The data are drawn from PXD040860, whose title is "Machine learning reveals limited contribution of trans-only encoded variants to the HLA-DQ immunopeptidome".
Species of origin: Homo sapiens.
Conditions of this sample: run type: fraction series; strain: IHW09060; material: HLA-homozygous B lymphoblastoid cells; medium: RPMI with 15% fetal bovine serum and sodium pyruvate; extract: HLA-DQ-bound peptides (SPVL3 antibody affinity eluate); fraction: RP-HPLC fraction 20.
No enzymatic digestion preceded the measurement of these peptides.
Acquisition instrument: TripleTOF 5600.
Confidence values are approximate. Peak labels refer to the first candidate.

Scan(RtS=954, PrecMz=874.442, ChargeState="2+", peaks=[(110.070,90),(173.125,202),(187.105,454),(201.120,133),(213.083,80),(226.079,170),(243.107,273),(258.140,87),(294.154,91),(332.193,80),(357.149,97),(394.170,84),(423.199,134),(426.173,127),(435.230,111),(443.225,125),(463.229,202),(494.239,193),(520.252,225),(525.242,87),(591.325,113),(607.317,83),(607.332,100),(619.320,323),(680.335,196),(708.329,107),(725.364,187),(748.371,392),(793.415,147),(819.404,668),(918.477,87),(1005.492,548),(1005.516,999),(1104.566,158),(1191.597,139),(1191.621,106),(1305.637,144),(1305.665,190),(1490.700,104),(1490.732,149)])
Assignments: 1005.49 y10 | 187.11 y2 | 619.32 internal PDIHGV | 520.25 internal PDIHG | 173.13 a2 | 463.23 internal PDIH | 680.34 y7 | 494.24 y10-H2O++ | 725.36 b7-H2O | 1104.57 y11 | 1490.73 b14 | 793.42 y8 | 1305.64 y13 | 1191.60 y12 | 423.20 internal DIHG | 201.12 b2 | 443.23 b4 | 357.15 internal NQN | 294.15 internal HGV | 110.07 imm. H | 258.14 y3
Proposed peptide: SLNQNSVPDIHGVEAPA
Estimated confidence: secure
Matched intensity: 50% | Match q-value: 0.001 | Source protein: Dystroglycan 1 (DAG1, Q14118) | Species: Homo sapiens | Order not fixed by the main ion series: S1-L2, N3-Q4, P8-D9, H11-E14, P16-A17